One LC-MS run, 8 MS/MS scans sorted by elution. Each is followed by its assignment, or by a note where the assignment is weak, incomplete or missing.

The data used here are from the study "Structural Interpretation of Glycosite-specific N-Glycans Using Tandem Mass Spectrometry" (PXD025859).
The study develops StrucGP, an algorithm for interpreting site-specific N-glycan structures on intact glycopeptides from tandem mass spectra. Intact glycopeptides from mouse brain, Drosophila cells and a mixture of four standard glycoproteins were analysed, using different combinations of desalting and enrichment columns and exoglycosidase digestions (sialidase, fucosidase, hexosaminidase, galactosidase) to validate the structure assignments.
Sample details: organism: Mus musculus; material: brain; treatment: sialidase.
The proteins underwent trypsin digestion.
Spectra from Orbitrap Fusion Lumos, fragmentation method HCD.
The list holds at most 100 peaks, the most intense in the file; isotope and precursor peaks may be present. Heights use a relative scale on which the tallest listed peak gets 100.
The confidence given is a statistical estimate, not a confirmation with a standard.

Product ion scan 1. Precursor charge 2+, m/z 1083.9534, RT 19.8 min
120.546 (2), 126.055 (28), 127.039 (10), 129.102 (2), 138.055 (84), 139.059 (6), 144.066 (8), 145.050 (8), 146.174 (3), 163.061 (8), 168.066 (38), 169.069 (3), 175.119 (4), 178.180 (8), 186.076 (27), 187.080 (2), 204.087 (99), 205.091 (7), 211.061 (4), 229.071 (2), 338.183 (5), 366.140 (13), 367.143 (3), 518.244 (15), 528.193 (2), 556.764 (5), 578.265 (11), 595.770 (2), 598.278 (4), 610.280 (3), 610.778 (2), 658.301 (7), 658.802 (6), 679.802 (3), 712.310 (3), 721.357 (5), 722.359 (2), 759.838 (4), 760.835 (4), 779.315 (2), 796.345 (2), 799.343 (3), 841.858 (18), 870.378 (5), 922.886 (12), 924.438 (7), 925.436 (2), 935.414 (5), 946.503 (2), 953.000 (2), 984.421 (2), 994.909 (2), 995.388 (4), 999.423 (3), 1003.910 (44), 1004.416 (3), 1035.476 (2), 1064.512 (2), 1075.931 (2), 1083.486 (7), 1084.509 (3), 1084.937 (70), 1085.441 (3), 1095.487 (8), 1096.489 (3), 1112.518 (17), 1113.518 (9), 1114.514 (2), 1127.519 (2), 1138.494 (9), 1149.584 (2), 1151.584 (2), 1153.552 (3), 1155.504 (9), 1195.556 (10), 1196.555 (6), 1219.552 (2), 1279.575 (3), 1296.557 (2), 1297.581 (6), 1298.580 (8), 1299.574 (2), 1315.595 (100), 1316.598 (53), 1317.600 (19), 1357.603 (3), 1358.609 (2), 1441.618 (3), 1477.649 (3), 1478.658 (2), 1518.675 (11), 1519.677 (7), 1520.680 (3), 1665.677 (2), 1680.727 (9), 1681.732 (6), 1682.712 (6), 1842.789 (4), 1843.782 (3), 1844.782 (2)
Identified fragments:
138.055  HexNAc fragment
139.059  HexNAc fragment isotope
144.066  HexNAc fragment
168.066  HexNAc-2H2O
169.069  HexNAc-2H2O isotope
175.119  y1
186.076  HexNAc-H2O
187.080  HexNAc-H2O isotope
204.087  HexNAc
205.091  HexNAc isotope
338.183  y2
366.140  HexHexNAc
367.143  HexHexNAc isotope
528.193  Hex2HexNAc
556.764  Y0++
658.301  Y1++
658.802  Y1++ isotope
712.310  y5
759.838  Y2++
799.343  y6
870.378  y7
984.421  y8
1112.518  Y0
1113.518  Y0 isotope
1114.514  Y0 2nd isotope
1315.595  Y1
1316.598  Y1 isotope
1317.600  Y1 2nd isotope
1518.675  Y2
1519.677  Y2 isotope
1520.680  Y2 2nd isotope
1680.727  Y3
1681.732  Y3 isotope
1842.789  Y4
1843.782  Y4 isotope
1844.782  Y4 2nd isotope
Leading candidate: KN[+1054.3700]ASNMEYR
Estimated probability: 90%
Other candidates: none in contention
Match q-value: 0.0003

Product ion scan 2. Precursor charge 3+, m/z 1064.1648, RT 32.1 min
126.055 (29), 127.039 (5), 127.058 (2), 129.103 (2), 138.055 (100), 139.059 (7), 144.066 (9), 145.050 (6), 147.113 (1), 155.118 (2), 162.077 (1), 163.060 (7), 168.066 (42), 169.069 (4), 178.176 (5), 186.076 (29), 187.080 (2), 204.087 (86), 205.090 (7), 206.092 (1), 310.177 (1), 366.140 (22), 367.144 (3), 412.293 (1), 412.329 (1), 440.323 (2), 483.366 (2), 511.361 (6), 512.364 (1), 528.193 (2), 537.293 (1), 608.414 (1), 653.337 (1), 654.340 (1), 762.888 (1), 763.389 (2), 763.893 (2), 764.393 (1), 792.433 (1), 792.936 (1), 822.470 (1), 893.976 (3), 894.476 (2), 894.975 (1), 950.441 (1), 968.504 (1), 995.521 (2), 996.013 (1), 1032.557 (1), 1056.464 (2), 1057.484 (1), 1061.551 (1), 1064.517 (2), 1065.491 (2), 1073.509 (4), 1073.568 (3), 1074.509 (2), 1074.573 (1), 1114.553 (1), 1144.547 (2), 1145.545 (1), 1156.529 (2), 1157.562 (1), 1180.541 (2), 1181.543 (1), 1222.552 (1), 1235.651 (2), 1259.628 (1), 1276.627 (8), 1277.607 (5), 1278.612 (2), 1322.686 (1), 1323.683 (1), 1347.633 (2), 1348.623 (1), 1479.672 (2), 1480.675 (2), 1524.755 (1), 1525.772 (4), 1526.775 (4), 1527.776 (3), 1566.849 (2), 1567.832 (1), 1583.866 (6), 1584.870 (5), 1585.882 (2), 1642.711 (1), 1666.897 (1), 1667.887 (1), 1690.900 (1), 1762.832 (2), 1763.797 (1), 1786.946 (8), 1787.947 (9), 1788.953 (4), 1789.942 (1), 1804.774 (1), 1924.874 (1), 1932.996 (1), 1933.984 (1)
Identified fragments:
129.103  y1-H2O
138.055  HexNAc fragment
139.059  HexNAc fragment isotope
144.066  HexNAc fragment
168.066  HexNAc-2H2O
169.069  HexNAc-2H2O isotope
186.076  HexNAc-H2O
187.080  HexNAc-H2O isotope
204.087  HexNAc
205.090  HexNAc isotope
206.092  HexNAc 2nd isotope
366.140  HexHexNAc
367.144  HexHexNAc isotope
412.329  a4
440.323  b4
483.366  a5
511.361  b5
512.364  b5 isotope
528.193  Hex2HexNAc
792.433  Y0++
792.936  Y0++ isotope
893.976  Y1++
894.476  Y1++ isotope
894.975  Y1++ 2nd isotope
995.521  Y2++
1073.509  y10
1074.509  y10 isotope
1144.547  y11
1145.545  y11 isotope
1157.562  Y4++
1235.651  b12
1583.866  Y0
1584.870  Y0 isotope
1585.882  Y0 2nd isotope
1786.946  Y1
1787.947  Y1 isotope
1788.953  Y1 2nd isotope
1789.942  Y1 3rd isotope
Leading candidate: KVLVAPPSEEANTTK with an N-glycan of about 1607 Da, composition not settled
Estimated probability: 90%
Other candidates: none in contention

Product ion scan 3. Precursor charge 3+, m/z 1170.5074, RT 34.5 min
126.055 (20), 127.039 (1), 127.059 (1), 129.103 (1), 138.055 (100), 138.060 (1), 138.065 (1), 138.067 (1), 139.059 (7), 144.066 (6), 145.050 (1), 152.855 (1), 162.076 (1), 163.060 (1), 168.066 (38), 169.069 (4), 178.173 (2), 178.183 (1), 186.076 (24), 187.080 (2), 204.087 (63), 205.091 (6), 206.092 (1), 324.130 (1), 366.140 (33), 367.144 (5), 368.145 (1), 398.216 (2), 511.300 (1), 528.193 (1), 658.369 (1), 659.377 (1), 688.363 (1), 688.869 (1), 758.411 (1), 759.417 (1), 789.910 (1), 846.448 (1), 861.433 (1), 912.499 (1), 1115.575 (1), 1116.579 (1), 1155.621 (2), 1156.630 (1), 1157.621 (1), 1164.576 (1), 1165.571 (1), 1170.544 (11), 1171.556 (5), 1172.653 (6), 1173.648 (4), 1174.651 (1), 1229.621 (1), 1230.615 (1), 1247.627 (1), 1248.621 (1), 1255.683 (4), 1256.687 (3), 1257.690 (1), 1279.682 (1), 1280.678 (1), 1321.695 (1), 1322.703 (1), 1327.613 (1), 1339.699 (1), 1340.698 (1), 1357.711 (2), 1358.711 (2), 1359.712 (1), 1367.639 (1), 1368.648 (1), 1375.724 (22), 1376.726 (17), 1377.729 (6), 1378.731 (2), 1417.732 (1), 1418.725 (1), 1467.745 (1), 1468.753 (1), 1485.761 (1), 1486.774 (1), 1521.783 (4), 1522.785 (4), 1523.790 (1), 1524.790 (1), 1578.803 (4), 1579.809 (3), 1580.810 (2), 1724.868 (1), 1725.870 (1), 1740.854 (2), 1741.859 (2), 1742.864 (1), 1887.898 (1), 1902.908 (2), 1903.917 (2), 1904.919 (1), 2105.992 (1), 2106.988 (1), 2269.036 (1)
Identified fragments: -
Leading candidate: none found

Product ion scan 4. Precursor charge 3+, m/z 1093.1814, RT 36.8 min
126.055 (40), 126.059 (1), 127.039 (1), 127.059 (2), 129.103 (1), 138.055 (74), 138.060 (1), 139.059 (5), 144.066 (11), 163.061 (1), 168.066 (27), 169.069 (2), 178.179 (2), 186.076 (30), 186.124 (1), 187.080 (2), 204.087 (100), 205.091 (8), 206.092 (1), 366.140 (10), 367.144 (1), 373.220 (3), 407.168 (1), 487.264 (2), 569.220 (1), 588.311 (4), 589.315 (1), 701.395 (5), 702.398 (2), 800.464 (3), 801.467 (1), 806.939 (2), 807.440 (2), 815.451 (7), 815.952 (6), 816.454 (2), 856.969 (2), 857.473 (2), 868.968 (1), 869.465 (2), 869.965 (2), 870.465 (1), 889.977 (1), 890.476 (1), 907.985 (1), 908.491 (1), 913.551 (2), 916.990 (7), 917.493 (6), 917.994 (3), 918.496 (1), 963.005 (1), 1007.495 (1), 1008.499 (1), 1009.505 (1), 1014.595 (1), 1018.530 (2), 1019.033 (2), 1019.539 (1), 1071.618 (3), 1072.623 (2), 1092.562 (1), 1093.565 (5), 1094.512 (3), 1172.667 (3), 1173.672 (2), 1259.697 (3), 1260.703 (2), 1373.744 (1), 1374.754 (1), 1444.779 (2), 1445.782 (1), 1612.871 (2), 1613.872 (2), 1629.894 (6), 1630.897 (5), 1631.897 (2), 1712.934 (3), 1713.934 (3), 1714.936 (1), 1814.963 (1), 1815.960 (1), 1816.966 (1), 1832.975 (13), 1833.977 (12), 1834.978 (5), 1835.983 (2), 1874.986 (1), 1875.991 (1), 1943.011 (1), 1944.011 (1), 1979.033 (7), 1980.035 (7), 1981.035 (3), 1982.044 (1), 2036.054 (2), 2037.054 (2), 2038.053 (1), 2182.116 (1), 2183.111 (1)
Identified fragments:
138.055  HexNAc fragment
139.059  HexNAc fragment isotope
144.066  HexNAc fragment
168.066  HexNAc-2H2O
169.069  HexNAc-2H2O isotope
186.076  HexNAc-H2O
187.080  HexNAc-H2O isotope
204.087  HexNAc
205.091  HexNAc isotope
206.092  HexNAc 2nd isotope
366.140  HexHexNAc
367.144  HexHexNAc isotope
373.220  y3
487.264  y4
588.311  y5
589.315  y5 isotope
701.395  y6
702.398  y6 isotope
800.464  y7
801.467  y7 isotope
815.451  Y0++
815.952  Y0++ isotope
816.454  Y0++ 2nd isotope
913.551  y8
916.990  Y1++
917.493  Y1++ isotope
917.994  Y1++ 2nd isotope
918.496  Y1++ 3rd isotope
1014.595  y9
1018.530  Y2++
1019.033  Y2++ isotope
1019.539  Y2++ 2nd isotope
1071.618  y10
1072.623  y10 isotope
1172.667  y11
1173.672  y11 isotope
1259.697  y12
1260.703  y12 isotope
1373.744  y13
1374.754  y13 isotope
1444.779  y14
1445.782  y14 isotope
1629.894  Y0
1630.897  Y0 isotope
1631.897  Y0 2nd isotope
1832.975  Y1
1833.977  Y1 isotope
1834.978  Y1 2nd isotope
1835.983  Y1 3rd isotope
1979.033  Y1+Fuc
1980.035  Y1+Fuc isotope
1981.035  Y1+Fuc 2nd isotope
1982.044  Y1+Fuc 3rd isotope
2036.054  Y2
2037.054  Y2 isotope
2038.053  Y2 2nd isotope
2182.116  Y2+Fuc
2183.111  Y2+Fuc isotope
Leading candidate: GKANSTGTLVITNPTR plus an N-glycan near 1648 Da; its composition is open
Estimated probability: 90%
Other candidates: none in contention

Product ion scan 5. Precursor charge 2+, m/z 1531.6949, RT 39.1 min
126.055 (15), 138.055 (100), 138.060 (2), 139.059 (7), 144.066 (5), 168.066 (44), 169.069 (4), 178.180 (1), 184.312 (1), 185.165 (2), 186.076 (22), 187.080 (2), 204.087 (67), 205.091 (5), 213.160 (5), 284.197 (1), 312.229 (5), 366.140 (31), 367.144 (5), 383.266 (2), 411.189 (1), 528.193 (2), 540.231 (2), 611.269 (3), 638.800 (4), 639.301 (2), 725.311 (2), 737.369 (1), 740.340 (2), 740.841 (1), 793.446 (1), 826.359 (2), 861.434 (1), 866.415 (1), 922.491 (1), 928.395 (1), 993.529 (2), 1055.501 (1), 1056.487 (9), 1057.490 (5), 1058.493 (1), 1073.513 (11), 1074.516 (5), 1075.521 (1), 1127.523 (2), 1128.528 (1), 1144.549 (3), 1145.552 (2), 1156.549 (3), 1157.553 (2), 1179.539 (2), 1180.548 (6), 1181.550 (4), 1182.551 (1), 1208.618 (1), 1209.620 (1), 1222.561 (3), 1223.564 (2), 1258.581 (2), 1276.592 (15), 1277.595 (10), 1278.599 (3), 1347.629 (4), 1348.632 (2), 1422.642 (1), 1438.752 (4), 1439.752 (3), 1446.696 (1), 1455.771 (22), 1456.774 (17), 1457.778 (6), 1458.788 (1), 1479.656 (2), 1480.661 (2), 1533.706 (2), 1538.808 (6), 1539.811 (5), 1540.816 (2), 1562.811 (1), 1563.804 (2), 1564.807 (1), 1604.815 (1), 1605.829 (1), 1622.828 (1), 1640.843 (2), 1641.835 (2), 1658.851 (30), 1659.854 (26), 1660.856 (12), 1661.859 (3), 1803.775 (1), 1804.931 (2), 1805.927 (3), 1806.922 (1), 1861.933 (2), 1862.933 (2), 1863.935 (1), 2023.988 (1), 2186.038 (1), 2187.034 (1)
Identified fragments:
138.055  HexNAc fragment
139.059  HexNAc fragment isotope
144.066  HexNAc fragment
168.066  HexNAc-2H2O
169.069  HexNAc-2H2O isotope
185.165  a2
186.076  HexNAc-H2O
187.080  HexNAc-H2O isotope
204.087  HexNAc
205.091  HexNAc isotope
213.160  b2
284.197  LVA internal
312.229  b3
366.140  HexHexNAc
367.144  HexHexNAc isotope
383.266  b4
411.189  PPSE internal
528.193  Hex2HexNAc
540.231  PPSEE internal
611.269  PPSEEA internal
793.446  b8
922.491  b9
993.529  b10
1055.501  y10-H2O
1056.487  y10-NH3
1057.490  y10-NH3 isotope
1058.493  y10-NH3 2nd isotope
1073.513  y10
1074.516  y10 isotope
1075.521  y10 2nd isotope
1127.523  y11-NH3
1128.528  y11-NH3 isotope
1144.549  y11
1145.552  y11 isotope
1208.618  b12
1209.620  b12 isotope
1455.771  Y0
1456.774  Y0 isotope
1457.778  Y0 2nd isotope
1458.788  Y0 3rd isotope
1658.851  Y1
1659.854  Y1 isotope
1660.856  Y1 2nd isotope
1661.859  Y1 3rd isotope
1861.933  Y2
1862.933  Y2 isotope
1863.935  Y2 2nd isotope
2186.038  Y4
2187.034  Y4 isotope
Leading candidate: VLVAPPSEEANTTK plus an N-glycan near 1607 Da; its composition is open
Estimated probability: 90%
Other candidates: none in contention

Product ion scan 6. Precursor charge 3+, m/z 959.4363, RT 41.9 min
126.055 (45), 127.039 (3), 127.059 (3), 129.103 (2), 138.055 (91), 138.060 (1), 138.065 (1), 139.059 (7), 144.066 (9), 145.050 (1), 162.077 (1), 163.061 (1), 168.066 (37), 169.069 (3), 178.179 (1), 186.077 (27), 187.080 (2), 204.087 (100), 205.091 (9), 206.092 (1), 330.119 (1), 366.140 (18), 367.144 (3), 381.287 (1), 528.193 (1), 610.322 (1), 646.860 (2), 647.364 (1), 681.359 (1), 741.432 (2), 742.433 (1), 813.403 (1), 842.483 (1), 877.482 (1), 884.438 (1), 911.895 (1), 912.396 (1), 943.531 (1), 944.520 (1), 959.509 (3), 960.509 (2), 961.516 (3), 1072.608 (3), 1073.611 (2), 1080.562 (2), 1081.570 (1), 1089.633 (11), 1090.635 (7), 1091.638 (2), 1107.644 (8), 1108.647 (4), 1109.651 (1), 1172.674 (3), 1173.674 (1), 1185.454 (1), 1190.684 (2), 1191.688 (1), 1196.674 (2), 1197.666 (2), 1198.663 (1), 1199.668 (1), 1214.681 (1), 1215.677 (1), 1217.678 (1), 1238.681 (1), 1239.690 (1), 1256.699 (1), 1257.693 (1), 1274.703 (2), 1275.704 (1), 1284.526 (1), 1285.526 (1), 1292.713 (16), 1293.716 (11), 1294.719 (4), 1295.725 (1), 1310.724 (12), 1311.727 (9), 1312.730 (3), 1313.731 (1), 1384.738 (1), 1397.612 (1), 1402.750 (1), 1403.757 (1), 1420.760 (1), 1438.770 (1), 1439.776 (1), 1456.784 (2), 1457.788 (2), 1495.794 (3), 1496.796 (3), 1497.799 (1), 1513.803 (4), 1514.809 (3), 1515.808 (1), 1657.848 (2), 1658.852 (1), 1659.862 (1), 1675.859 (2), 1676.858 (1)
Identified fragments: -
Leading candidate: unidentified

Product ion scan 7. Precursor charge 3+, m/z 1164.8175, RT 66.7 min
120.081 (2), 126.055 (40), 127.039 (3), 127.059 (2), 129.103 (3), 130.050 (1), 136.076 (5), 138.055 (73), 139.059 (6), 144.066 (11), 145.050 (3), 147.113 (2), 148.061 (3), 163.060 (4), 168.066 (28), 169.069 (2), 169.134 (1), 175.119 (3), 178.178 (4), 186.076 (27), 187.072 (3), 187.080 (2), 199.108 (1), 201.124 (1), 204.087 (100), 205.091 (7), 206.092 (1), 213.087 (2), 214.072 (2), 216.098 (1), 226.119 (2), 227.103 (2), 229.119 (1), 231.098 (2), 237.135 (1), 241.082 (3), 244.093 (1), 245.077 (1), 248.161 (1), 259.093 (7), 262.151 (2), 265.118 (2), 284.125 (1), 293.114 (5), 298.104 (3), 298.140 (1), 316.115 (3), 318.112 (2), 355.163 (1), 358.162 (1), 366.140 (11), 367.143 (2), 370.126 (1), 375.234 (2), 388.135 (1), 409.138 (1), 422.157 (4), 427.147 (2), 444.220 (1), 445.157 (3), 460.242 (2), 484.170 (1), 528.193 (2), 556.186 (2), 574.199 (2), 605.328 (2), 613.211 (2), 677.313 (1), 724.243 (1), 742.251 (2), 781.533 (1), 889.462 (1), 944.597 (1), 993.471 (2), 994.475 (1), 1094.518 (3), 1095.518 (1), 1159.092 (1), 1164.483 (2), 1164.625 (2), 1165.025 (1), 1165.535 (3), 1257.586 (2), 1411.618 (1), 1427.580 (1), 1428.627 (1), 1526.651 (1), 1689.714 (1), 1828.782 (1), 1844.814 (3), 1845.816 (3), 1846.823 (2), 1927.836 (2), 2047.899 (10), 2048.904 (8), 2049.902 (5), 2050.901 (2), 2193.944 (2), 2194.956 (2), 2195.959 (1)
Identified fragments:
136.076  imm Y
138.055  HexNAc fragment
139.059  HexNAc fragment isotope
144.066  HexNAc fragment
168.066  HexNAc-2H2O
169.069  HexNAc-2H2O isotope
175.119  y1
186.076  HexNAc-H2O
187.072  b2
187.080  HexNAc-H2O isotope
201.124  VT internal
204.087  HexNAc
205.091  HexNAc isotope
206.092  HexNAc 2nd isotope
213.087  TE-H2O internal
229.119  EV internal
231.098  TE internal
262.151  y2
265.118  YT internal
318.112  b3
366.140  HexHexNAc
367.143  HexHexNAc isotope
375.234  y3
528.193  Hex2HexNAc
605.328  y5
677.313  y11-H2O++
993.471  y8
994.475  y8 isotope
1094.518  y9
1095.518  y9 isotope
1257.586  y10
1411.618  y12-NH3
1428.627  y12
1844.814  Y0
1845.816  Y0 isotope
1846.823  Y0 2nd isotope
2047.899  Y1
2048.904  Y1 isotope
2049.902  Y1 2nd isotope
2050.901  Y1 3rd isotope
2193.944  Y1+Fuc
2194.956  Y1+Fuc isotope
2195.959  Y1+Fuc 2nd isotope
Leading candidate: DAMVGN[+1647.6132]YTC[+57.0215]EVTELSR
Estimated probability: 90%
Other candidates: none in contention
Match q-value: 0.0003

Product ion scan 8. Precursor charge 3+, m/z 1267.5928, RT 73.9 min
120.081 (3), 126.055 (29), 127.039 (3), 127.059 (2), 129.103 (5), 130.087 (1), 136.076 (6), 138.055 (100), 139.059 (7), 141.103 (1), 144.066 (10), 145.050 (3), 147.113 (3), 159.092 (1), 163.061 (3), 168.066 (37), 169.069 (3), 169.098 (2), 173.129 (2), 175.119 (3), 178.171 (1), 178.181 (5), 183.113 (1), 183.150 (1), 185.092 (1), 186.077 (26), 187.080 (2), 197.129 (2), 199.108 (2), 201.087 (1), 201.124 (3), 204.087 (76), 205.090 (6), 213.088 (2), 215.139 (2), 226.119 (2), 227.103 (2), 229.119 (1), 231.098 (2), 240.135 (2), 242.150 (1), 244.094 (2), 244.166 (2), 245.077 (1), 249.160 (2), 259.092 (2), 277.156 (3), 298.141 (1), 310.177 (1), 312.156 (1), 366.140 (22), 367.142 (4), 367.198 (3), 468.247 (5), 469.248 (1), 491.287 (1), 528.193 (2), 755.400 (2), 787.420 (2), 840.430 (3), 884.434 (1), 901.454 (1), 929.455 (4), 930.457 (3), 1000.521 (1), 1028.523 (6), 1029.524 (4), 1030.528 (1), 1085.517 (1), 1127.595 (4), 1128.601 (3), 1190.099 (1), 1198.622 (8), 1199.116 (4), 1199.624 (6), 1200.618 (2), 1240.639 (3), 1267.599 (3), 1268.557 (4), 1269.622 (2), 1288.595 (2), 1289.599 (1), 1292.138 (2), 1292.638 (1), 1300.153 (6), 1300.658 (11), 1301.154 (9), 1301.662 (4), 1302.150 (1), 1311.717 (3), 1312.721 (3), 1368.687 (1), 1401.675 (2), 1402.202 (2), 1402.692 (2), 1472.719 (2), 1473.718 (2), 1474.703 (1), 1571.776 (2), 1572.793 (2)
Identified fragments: -
Leading candidate: no reliable match